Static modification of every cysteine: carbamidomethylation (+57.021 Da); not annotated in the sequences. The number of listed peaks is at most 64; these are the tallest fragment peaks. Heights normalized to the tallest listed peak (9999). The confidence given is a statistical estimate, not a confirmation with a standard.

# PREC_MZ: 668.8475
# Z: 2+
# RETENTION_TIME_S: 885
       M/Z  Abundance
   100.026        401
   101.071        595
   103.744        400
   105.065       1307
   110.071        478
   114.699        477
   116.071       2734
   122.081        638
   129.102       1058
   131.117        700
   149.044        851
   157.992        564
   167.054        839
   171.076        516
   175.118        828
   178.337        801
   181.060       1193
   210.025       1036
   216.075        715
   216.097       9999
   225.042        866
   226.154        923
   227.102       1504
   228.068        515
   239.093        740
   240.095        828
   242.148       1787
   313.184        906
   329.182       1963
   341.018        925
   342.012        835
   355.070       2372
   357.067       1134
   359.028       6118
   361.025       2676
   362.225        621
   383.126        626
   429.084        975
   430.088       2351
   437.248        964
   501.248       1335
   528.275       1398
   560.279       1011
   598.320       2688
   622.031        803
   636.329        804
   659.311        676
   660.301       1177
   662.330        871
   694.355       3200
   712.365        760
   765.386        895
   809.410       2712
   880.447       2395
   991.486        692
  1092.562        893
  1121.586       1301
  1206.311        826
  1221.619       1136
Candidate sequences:
  SQIQAPNPKQEP (0.99)
Mods: none
Chemical formula: C57H93N17O20
Theoretical neutral mass: 1335.6783 Da
Mass error: +1.6 ppm
Share of listed intensity explained: 47%
Protein match: Semenogelin-1 (SEMG1, P04279)
Location: 386-397
Species: Homo sapiens
Specificity: one end was not made by the enzyme
Stretches of unproven order: S1-Q2, P8-Q10
Identified fragments: y1 = 116.07; y5 = 598.32; y6 = 712.37; y7 = 809.41; y8 = 880.45; y10 = 1121.59; b2 = 216.10; b3 = 329.18; b5 = 528.28; b10 = 1092.56; b11 = 1221.62; y2-18 = 227.10; y6-18 = 694.36; y9-17 = 991.49; internal PK = 226.15; internal QI = 242.15; internal IQA = 313.18; internal PNPK = 437.25; imm. Q = 101.07

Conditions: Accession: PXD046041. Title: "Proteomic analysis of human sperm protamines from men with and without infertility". Organism of origin: Homo sapiens. Sample details: material: sperm; extract: acid-extracted protamines, gel bands of protamine 1 and 2. Digestion: trypsin. Recorded on Orbitrap Fusion Lumos.